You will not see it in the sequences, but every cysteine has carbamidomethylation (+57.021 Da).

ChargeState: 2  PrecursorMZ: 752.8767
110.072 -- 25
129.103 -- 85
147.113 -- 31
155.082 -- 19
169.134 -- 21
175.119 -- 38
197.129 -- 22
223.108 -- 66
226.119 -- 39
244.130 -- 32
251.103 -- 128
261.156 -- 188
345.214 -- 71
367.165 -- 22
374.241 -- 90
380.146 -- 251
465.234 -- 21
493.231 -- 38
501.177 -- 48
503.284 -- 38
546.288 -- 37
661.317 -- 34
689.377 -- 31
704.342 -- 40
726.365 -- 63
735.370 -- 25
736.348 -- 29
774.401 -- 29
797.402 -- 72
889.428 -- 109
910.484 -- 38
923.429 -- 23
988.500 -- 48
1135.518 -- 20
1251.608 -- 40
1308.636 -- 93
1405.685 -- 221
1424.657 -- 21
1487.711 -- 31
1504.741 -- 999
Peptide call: VPGPDELAGGAHGTAR
Chance of being right: 0.90
PTMs: none
Calculated mass: 1503.7430 Da
Precursor mass error: -2.8 ppm
Backbone bonds with an ion: 7 of 15
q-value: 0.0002
Source protein: non-specific serine/threonine protein kinase (prkC5, A0ABY3Z691)
Residues: 362-377
Species: Streptomyces rimosus
Measured neutral mass: 1503.739 Da
Residues the ladder does not order: P4-E6, G9-A15
Peaks accounted for:
mz,ion
110.072,imm. H
169.134,a2
175.119,y1
197.129,b2
726.365,y8
797.402,y9
910.484,y10
1251.608,y13
1308.636,y14
1405.685,y15

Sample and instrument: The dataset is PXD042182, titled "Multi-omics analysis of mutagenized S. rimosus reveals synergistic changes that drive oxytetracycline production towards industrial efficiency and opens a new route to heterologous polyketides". The sample comes from Streptomyces rimosus subsp. rimosus. Conditions of this sample: material: cells. Protein digestion was performed with trypsin. Spectrometer: Q Exactive HF. The software merged each recognised isotope cluster into one peak at charge 1.